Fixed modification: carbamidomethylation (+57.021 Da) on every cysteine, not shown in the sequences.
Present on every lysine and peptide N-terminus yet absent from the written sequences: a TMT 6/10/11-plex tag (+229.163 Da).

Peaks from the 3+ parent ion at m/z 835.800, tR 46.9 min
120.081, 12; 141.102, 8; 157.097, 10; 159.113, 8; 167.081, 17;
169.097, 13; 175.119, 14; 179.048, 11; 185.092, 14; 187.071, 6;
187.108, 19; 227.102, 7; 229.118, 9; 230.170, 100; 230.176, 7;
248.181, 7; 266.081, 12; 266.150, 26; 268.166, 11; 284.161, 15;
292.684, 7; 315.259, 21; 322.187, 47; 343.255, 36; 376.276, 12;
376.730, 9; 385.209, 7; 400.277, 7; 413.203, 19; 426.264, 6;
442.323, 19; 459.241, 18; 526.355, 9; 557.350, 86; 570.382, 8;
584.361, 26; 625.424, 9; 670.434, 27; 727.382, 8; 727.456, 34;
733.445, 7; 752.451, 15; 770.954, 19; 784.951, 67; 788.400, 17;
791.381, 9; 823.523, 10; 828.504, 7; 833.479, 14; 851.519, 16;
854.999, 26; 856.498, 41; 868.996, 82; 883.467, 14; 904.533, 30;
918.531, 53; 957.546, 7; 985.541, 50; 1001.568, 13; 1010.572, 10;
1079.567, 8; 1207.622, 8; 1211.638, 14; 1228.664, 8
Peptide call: IVDLGEEPEKPAVPSVEAAP (0.99)
Calculated monoisotopic mass: 2504.3780 Da
Bond coverage: 14 of 19
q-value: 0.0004
Precursor neutral mass: 2504.378 Da
Residues whose order the peaks leave open: P8-E9, P14-S15, V16-A18, A19-P20
Peaks accounted for: [(187.108, "y2+"), (343.255, "b1+"), (442.323, "b2+"), (557.350, "b3+"), (670.434, "b4+"), (727.456, "b5+"), (856.498, "b6+"), (985.541, "b7+"), (1211.638, "b9+"), (784.951, "b10++"), (833.479, "b11++"), (868.996, "b12++"), (918.531, "b13++"), (1010.572, "b15++"), (169.097, "y2-H2O+"), (1001.568, "b15-H2O++"), (315.259, "a1+"), (828.504, "a6+"), (957.546, "a7+"), (157.097, "internal PS-CO"), (167.081, "internal PS-H2O"), (185.092, "internal PS"), (187.071, "internal GE"), (227.102, "internal EP"), (229.118, "internal DL"), (266.150, "internal VPS-H2O"), (268.166, "internal PAV"), (284.161, "internal VPS"), (385.209, "internal VDLG"), (413.203, "internal PSVE"), (526.355, "internal KPA"), (584.361, "internal PEK"), (625.424, "internal KPAV"), (752.451, "internal PEKPA"), (851.519, "internal PEKPAV"), (230.170, "whole tag")]

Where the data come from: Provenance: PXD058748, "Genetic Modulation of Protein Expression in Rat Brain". The sample is from Rattus norvegicus. Experimental condition: material: whole brain. Cleaved with trypsin. Acquired on Orbitrap Fusion with HCD.